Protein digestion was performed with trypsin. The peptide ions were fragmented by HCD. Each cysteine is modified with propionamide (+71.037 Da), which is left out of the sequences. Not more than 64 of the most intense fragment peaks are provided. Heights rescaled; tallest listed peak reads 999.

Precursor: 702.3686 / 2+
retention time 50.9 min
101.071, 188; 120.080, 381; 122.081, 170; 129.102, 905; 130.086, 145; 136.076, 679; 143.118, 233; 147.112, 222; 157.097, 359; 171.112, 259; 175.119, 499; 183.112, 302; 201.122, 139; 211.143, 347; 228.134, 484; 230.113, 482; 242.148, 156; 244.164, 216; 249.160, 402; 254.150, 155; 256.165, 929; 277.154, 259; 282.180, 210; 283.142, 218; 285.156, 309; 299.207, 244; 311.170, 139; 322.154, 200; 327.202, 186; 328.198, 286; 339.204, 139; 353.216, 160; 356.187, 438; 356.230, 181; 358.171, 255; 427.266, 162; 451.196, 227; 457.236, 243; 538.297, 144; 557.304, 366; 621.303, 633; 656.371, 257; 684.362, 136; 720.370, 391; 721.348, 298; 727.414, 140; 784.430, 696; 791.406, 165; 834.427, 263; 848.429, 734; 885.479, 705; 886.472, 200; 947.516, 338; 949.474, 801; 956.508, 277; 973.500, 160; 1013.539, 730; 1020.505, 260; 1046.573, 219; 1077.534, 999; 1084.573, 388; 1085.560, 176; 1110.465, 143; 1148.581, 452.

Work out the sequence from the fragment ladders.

The precursor sits at m/z 702.3686 with charge 2+, so the neutral mass is 1402.723 Da.

y-ion ladder, read starting at the C-terminus, from H2O plus a proton (19.018):
y1 175.119: +156.101 = R
y2 322.154: +147.035 = M(+15.99)
y3 451.196: +129.042 = E
y5 621.303: +170.107 = a gap (could be A + V, or G + L/I, in either order)
y6 720.370: +99.067 = V
y7 791.406: +71.036 = A
y8 848.429: +57.023 = G
y9 949.474: +101.045 = T
y10 1020.505: +71.031 = A
y11 1077.534: +57.029 = G
Step from the final y ion to the whole peptide (MH+): 326.20 = a gap of unknown composition

In the b series, reading runs from the N-terminus and begins at a proton (1.007):
b? 157.097: +156.090 = a gap (could be R, or G + V, in either order)
b? 256.165: +99.068 = V
b? 327.202: +71.037 = A
b? 684.362: +357.160 = a gap of unknown composition

These singly charged ions give only part of the sequence: {156.090}VAGATGAV{170.107}EM[Oxidation]R.

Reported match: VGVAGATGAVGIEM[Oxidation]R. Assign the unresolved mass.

156.090 Da is VG, whose residues add up to 156.090.
170.107 Da is GI, whose residues add up to 170.106.
Calculated mass 1402.724 Da; observed 1402.723 Da.

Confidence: 99%
Matched peaks:
ion	m/z
y11	1077.53
b3	256.17
a2	129.10
y9	949.47
y8	848.43
y11-64	1013.54
y9-64	885.48
y8-64	784.43
y5	621.30
y1	175.12
internal GVA	228.13
internal GAT	230.11
y6	720.37
y12-64	1084.57
y5-64	557.30
b2	157.10
internal GVAG	285.16
y10-64	956.51
y10	1020.51
a9	656.37
a4	299.21
y3	451.20
y2	322.15
b4	327.20
y7	791.41
b7-18	538.30
b9	684.36